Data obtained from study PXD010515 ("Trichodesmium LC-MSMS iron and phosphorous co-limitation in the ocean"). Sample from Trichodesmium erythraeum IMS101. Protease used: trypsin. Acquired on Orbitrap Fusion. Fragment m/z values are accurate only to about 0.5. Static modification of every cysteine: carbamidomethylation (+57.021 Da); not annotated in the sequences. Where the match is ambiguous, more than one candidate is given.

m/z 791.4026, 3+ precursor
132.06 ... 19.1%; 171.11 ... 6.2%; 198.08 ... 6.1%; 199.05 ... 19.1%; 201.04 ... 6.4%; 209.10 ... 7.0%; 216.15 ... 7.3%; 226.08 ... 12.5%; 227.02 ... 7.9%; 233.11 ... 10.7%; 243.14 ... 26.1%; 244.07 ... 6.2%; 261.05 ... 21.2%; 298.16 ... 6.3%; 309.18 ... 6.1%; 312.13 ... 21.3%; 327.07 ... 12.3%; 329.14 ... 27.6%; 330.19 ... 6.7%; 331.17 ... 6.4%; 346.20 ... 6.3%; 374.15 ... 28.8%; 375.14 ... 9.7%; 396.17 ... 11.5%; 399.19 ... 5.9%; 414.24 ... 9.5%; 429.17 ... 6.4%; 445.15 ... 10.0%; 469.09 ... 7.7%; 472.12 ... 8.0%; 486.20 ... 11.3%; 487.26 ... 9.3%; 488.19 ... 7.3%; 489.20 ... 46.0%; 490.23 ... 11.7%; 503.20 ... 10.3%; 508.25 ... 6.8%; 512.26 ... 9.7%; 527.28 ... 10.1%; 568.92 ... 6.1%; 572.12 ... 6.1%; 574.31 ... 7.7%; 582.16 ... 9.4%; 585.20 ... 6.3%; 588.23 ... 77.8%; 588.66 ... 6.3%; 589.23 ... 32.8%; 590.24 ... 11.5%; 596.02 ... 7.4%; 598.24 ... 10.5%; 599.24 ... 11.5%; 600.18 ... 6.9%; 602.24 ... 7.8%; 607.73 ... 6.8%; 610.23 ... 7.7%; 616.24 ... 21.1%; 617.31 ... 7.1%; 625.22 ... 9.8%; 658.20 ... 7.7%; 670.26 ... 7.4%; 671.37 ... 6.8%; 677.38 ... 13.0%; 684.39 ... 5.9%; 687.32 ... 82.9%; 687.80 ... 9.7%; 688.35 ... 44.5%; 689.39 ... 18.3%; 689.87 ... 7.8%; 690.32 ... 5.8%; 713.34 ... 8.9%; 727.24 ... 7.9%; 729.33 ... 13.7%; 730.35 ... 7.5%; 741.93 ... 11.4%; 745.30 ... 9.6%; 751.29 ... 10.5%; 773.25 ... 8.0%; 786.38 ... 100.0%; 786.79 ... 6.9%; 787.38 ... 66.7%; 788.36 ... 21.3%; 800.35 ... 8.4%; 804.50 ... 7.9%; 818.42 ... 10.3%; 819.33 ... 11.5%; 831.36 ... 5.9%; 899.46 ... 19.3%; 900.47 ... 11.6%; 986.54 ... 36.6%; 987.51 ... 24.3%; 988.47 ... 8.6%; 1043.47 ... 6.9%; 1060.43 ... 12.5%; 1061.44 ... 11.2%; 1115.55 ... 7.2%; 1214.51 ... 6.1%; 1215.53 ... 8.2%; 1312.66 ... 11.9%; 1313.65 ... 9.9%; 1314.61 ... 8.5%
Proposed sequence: NQPYILSDEPTQSLVVVCPGR
Match probability: 99%
Modifications: only the fixed ones
Mass error: +0.7 ppm
Backbone bonds with an ion: 13 of 20
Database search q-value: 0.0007
Protein match: Aldose 1-epimerase (Tery_3963, Q10XN6)
Taxon: Trichodesmium erythraeum
Order not fixed by the main ion series: N1-Q2, P3-Y4, S7-E9, T11-Q12, P19-R21
Marked peaks: 226.08 b2-NH3; 243.14 b2; 312.13 a3 or y3-NH3; 329.14 y3; 472.12 y4-NH3; 489.20 y4; 490.23 y4 iso1; 503.20 b4; 588.23 y5; 598.24 b5-H2O; 599.24 b5-NH3 or y11-H2O(2+); 616.24 b5; 617.31 b5 iso1; 670.26 y6-NH3; 687.32 y6; 729.33 b6; 730.35 b6 iso1; 786.38 y7; 899.46 y8; 900.47 y8 iso1; 986.54 y9; 987.51 y9 iso1; 1043.47 b9-NH3; 1060.43 b9; 1215.53 y11; 1312.66 y12; 1313.65 y12 iso1